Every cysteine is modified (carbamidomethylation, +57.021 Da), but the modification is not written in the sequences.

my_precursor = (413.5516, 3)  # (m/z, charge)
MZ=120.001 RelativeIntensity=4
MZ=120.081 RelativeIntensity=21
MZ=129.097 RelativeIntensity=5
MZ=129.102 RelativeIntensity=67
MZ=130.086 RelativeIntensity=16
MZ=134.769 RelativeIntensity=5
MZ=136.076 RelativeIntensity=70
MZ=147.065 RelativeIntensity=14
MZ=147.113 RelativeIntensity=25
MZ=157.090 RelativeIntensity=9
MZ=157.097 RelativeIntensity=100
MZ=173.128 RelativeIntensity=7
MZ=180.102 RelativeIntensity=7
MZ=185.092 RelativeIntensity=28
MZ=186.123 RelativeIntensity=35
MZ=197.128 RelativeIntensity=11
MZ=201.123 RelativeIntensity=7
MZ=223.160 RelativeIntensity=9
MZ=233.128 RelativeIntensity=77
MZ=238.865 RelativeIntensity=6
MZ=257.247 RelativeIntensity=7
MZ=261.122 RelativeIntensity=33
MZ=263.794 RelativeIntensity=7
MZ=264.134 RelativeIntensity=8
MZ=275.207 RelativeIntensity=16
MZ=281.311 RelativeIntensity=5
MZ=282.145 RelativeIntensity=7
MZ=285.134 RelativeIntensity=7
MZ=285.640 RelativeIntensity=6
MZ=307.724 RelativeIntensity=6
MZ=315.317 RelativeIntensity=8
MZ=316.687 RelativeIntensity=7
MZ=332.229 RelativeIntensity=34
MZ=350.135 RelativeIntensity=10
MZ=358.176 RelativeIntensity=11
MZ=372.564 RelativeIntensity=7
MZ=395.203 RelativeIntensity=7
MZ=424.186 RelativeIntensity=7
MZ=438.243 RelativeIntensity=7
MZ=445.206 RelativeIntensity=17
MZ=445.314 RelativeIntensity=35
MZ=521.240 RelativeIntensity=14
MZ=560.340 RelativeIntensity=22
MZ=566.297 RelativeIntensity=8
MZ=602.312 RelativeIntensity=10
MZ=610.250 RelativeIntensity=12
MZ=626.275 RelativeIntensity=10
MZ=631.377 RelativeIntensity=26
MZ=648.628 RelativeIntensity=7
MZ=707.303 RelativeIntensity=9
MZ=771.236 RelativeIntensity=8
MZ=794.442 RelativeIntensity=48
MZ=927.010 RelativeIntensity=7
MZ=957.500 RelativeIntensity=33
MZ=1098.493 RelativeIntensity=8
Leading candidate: SPPYYADLGKK 99%
PTMs: none
Formula: C58H87N13O17
Precursor mass error: -1.1 ppm
Backbone bonds with an ion: 9 of 10
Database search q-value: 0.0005
Observed mass: 1237.633 Da
Matched peaks:
147.113 → y1
275.207 → y2
332.229 → y3
445.314 → y4
223.160 → y4^2
560.340 → y5
631.377 → y6
794.442 → y7
957.500 → y8
185.092 → b2
282.145 → b3
445.206 → b4
129.102 → y1-H2O
130.086 → y1-NH3
264.134 → b3-H2O
157.097 → a2
186.123 → internal-GK
233.128 → internal-PY-CO
261.122 → internal-PY
350.135 → internal-YAD
358.176 → internal-PPY
424.186 → internal-PYY
521.240 → internal-PPYY
610.250 → internal-PYYAD
707.303 → internal-PPYYAD
136.076 → immonium Y

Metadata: The enzyme used for digestion was trypsin. The instrument was Orbitrap Fusion.